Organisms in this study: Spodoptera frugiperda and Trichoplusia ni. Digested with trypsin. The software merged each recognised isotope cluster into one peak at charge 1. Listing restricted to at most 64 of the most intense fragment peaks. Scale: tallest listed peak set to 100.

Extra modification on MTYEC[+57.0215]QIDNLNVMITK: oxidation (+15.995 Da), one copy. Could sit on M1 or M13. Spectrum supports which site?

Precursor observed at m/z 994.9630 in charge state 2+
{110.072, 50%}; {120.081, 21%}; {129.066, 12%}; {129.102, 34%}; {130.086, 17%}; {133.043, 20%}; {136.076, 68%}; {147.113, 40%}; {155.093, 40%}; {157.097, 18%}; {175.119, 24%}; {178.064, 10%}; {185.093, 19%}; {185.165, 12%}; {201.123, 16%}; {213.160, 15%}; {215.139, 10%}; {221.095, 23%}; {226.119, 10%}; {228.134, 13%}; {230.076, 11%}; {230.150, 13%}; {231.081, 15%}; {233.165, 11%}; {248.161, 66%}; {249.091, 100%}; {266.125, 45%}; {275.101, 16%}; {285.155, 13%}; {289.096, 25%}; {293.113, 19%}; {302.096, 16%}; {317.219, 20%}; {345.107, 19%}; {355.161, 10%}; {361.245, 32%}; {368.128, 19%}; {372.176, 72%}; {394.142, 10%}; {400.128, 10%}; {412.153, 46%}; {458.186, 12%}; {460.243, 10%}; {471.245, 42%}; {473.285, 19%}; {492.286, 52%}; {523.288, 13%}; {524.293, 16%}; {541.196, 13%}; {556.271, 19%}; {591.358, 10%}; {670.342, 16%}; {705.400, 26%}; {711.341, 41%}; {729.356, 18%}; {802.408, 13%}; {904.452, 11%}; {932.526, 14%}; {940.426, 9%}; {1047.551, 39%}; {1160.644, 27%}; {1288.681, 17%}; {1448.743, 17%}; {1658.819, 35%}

What is seen for b2 at 249.091, b3 at 412.153 and y4 at 492.286 fits M1 and does not fit M13. The location is M1: M[+15.9949]TYEC[+57.0215]QIDNLNVMITK.

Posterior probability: 99%
Annotation: {"y1-H2O": 129.102, "y1-NH3": 130.086, "immonium C(cam)": 133.043, "immonium Y": 136.076, "y1": 147.113, "b2-CH4SO": 185.093, "int(IT)": 215.139, "a2": 221.095, "int(NL)": 228.134, "int(DN)": 230.076, "y2-H2O": 230.150, "b2-H2O": 231.081, "y2": 248.161, "b2": 249.091, "int(YE-H2O)": 275.101, "int(C[+57.0215]Q)": 289.096, "int(YE)": 293.113, "y3": 361.245, "b3-H2O": 394.142, "b3": 412.153, "y4": 492.286, "b4": 541.196, "y5": 591.358, "y6": 705.400, "y8": 932.526, "y9": 1047.551, "y10": 1160.644, "y11": 1288.681, "y12": 1448.743}